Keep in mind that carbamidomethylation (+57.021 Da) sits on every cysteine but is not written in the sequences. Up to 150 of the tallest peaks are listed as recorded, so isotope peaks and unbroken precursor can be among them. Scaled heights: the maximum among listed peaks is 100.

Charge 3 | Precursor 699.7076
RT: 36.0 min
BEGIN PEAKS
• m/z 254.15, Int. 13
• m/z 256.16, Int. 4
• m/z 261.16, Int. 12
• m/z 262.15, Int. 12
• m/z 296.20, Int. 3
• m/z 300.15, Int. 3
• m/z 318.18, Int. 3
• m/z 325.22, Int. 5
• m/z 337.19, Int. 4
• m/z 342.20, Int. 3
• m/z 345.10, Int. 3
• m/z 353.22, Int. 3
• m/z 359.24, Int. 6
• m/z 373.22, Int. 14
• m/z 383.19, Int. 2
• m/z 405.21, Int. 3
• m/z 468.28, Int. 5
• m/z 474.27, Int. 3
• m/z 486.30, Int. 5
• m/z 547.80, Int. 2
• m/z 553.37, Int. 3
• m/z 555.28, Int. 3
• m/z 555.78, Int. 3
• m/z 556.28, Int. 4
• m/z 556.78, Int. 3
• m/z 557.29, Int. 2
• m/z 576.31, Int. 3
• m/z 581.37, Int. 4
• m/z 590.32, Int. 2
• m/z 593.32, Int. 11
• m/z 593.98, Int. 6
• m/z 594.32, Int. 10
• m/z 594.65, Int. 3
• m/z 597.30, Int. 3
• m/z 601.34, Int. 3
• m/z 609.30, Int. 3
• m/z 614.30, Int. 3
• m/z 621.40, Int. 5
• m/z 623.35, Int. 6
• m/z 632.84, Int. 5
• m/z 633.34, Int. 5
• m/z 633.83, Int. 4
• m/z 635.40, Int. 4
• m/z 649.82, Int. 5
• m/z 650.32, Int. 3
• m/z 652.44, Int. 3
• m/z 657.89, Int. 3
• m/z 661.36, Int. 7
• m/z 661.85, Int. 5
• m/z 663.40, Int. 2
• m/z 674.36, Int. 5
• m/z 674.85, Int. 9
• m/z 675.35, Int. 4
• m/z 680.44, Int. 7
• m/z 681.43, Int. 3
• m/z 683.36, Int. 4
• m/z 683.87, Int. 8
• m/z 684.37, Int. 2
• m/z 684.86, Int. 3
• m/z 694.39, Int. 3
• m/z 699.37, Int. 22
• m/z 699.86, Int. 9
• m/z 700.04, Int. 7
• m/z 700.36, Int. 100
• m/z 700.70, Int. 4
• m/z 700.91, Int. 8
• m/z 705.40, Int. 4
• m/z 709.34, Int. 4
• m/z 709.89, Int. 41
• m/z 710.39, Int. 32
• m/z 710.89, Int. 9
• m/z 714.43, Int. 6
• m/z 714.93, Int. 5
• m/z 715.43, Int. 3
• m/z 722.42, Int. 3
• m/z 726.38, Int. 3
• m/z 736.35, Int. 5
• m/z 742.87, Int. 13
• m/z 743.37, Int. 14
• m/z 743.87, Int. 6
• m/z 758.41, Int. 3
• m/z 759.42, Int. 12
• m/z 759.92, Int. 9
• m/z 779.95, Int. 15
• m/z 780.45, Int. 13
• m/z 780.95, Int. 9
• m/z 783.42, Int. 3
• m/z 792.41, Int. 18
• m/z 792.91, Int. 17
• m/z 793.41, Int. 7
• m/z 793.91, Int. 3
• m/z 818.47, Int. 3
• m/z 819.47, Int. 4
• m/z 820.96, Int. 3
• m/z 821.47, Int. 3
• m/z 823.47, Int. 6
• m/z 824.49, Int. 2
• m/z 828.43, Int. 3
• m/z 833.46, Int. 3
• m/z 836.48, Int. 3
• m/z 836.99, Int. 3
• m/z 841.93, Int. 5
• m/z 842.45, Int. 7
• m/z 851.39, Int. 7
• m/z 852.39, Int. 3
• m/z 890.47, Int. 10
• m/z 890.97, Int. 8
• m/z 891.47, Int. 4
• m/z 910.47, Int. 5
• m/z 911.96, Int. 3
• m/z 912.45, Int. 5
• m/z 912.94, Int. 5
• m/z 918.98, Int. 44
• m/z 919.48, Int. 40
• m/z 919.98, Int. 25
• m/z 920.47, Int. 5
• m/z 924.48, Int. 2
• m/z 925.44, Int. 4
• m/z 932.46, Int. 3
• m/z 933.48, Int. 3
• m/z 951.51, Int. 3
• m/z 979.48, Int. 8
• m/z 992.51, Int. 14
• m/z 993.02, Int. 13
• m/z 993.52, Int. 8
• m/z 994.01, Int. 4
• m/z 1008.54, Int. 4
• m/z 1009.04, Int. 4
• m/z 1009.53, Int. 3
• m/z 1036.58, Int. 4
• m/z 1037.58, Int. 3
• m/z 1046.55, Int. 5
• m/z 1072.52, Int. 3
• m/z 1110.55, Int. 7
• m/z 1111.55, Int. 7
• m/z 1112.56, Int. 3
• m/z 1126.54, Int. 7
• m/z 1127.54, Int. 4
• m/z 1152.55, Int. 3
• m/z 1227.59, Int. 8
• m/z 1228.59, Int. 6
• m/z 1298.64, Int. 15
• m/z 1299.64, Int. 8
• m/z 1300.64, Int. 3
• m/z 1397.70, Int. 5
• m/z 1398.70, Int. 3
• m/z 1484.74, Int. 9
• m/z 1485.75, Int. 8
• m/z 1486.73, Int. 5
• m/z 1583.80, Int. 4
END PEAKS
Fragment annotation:
359.24: y3 +AIR
474.27: y4 +D
736.35: y6 +FD
851.39: y7 +D
979.48: y8 +K
1126.54: y9 +F
1227.59: y10 +T
614.30: y10^2
1298.64: y11 +A
649.82: y11^2
1397.70: y12 +V
1484.74: y13 +S
742.87: y13^2
1583.80: y14 +V
792.41: y14^2
841.93: y15^2 +V
890.47: y16^2 +P
593.98: y16^3
918.98: y17^2 +G
992.51: y18^2 +F
261.16: b2 +IF
318.18: b3 +G
555.28: y9-NH3^2
783.42: y14-H2O^2
910.47: y17-NH3^2
254.15: int(GPV)
296.20: int(PVV)
300.15: int(DAI)
353.22: int(GPVV)
555.78: y9-NH3^2 isotope
556.28: y9-NH3^2 2nd isotope
556.78: y9-NH3^2 3rd isotope
594.32: y16^3 isotope
594.65: y16^3 2nd isotope
650.32: y11^2 isotope
743.37: y13^2 isotope
743.87: y13^2 2nd isotope
792.91: y14^2 isotope
793.41: y14^2 2nd isotope
793.91: y14^2 3rd isotope
890.97: y16^2 isotope
891.47: y16^2 2nd isotope
919.48: y17^2 isotope
919.98: y17^2 2nd isotope
920.47: y17^2 3rd isotope
993.02: y18^2 isotope
993.52: y18^2 2nd isotope
1228.59: y10 isotope
1299.64: y11 isotope
1300.64: y11 2nd isotope
1398.70: y12 isotope
1485.75: y13 isotope
Putative IDs:
1. IFGPVVSVATFKDFDDAIR - 99%
Chemical formula: C98H149N23O28
Monoisotopic mass: 2096.0942 Da
Precursor mass error: +3.2 ppm
Termini: one end was not made by the enzyme
Order taken from the database: F14-D15, A17-R19

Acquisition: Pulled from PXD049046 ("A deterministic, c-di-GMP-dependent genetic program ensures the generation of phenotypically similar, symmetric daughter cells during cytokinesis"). The biological source of the sample is Myxococcus xanthus. Sample conditions: material: cells; treatment: biotin 100 µM and cephalexin 35 µg/ml; time: 4 h; medium: 1% CTT liquid medium; extract: streptavidin enrichment of biotinylated proteins, on-bead tryptic digest. The protease used was trypsin. The peptide ions were fragmented by HCD; the mass spectrometer was Orbitrap Exploris 480.